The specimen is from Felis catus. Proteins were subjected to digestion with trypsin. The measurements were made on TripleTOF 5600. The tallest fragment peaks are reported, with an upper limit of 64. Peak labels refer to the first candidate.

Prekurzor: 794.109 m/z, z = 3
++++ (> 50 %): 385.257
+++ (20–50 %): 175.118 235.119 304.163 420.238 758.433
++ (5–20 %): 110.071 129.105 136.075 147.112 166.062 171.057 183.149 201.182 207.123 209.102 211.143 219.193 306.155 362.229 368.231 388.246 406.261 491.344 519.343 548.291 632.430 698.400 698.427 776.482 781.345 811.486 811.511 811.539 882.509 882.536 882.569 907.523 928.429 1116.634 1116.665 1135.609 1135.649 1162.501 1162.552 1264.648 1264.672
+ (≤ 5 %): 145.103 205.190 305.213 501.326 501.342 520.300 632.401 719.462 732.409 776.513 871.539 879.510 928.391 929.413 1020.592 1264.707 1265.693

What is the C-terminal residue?
Arginine (R)

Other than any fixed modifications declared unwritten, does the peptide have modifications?
Reportable modification: yes; an iTRAQ 8-plex tag on the N-terminus.

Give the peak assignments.
y1 175.118
y3 385.257
y6 698.427
y7 811.511
y8 882.536
y10 1116.665
b1 406.261
b2 519.343
b3 632.430
b4 719.462
b5 776.482
b6 907.523
b7 1020.592
b8 1135.649
b9 1264.672
y3-NH3 368.231
b2-H2O 501.326
a2 491.344
internal PL-CO 183.149
internal PH-CO 207.123
internal HA 209.102
internal PL 211.143
internal PH 235.119
internal PHA 306.155
H immonium 110.071
cleaved tag 305.213

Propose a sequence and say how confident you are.
(itraq8)-TLISGMIDEPHAIVVDPLR
Conf.: 99%

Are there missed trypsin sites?
There are none.